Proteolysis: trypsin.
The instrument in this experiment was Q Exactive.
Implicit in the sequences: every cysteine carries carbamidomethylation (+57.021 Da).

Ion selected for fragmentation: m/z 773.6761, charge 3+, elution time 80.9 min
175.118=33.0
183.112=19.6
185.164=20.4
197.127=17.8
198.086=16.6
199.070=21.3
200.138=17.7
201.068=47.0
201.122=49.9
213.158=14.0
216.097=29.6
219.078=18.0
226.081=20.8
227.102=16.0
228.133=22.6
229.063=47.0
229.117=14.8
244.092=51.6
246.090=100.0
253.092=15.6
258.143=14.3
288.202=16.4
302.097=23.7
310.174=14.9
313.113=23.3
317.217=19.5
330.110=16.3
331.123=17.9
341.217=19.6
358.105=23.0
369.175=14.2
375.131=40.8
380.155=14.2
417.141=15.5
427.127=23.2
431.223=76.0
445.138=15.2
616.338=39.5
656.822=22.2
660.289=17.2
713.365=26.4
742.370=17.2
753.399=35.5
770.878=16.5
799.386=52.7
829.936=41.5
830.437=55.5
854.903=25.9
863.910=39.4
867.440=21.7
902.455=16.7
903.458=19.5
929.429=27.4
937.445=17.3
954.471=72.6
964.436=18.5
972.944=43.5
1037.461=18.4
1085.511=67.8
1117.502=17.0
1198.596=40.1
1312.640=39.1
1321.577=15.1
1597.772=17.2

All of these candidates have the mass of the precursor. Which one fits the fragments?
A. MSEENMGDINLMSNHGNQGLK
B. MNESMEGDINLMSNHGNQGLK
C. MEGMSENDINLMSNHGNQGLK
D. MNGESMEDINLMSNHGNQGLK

B fits best.

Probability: 99%
Assigned peaks: b2 = 246.090, y9 = 954.471, y10 = 1085.511, y15(2+) = 799.386, int. NE = 244.092, int. DI-CO = 201.122, b2-NH3 = 229.063, int. SM-H2O = 201.068, y18(2+) = 972.944, b3 = 375.131, y11 = 1198.596, y6 = 616.338, y16(2+) = 863.910, y12 = 1312.640, y7 = 753.399, int. NE-CO = 216.097, y17(2+) = 929.429, y13(2+) = 713.365, y16-H2O(2+) = 854.903, int. EGD = 302.097, int. NES-H2O = 313.113, b3-NH3 = 358.105, int. IN = 228.133, y12(2+) = 656.822, y8 = 867.440, int. NE-H2O = 226.081, int. INL = 341.217, y3 = 317.217, y18-NH3(2+) = 964.436, y19(2+) = 1037.461, int. SM = 219.078, int. NES = 331.123, int. IN-CO = 200.138, y9-NH3 = 937.445, y15 = 1597.772, y14(2+) = 770.878, b4-NH3 = 445.138, int. DI = 229.117